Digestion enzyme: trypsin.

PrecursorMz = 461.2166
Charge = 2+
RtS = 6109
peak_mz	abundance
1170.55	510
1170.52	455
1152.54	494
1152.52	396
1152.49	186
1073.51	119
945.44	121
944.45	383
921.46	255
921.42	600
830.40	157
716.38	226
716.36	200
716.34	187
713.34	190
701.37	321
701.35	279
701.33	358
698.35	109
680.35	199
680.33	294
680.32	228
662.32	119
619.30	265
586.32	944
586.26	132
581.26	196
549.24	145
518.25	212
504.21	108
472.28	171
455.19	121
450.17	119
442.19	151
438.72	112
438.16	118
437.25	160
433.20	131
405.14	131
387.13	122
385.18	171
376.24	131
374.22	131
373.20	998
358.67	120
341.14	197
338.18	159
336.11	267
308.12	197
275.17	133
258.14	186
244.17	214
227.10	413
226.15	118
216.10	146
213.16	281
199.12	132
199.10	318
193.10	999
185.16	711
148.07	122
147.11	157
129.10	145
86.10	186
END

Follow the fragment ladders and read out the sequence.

From precursor m/z 461.2166 and charge 2+, the neutral mass comes to 920.419 Da.

y ions read from the C-terminal end; the starting point is water plus a proton (19.018):
y1 147.11: +128.09 = K
y3 373.20: +226.09 = maybe E + P; order not shown
y4 472.28: +99.08 = V
y ion 586.32: +114.04 = a mass that would fit N, or G + G
y ion 701.35: +115.03 = D
The gap from the last y ion to the whole peptide (MH+) is 220.08, which corresponds to Y with the terminal +57.02

The b series goes from the N-terminus, and its starting value is a proton (1.007):
b ion 336.11: +335.10 = a gap of unknown composition
b ion 549.24: +213.13 = maybe G + R, or N + V; order not shown
What remains between the final b ion and the whole peptide (MH+, less water)? 354.18 = a gap of unknown composition

Combined: (+57.02)-YD<gap 114.04>V<gap 226.09>K. These steps give only the mass of each gap.

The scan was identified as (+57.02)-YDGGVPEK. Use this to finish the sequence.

GG weighs 114.043, for the gap of 114.04.
PE weighs 226.095, for the gap of 226.09.
The whole peptide comes to 920.424 Da, against 920.419 measured.

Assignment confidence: 85%
Assignments:
193.10,a1
373.20,y3
586.32,y6
701.35,y7
336.11,b2
308.12,a2
258.14,y2-H2O
472.28,y4
147.11,y1
129.10,y1-H2O
549.24,b5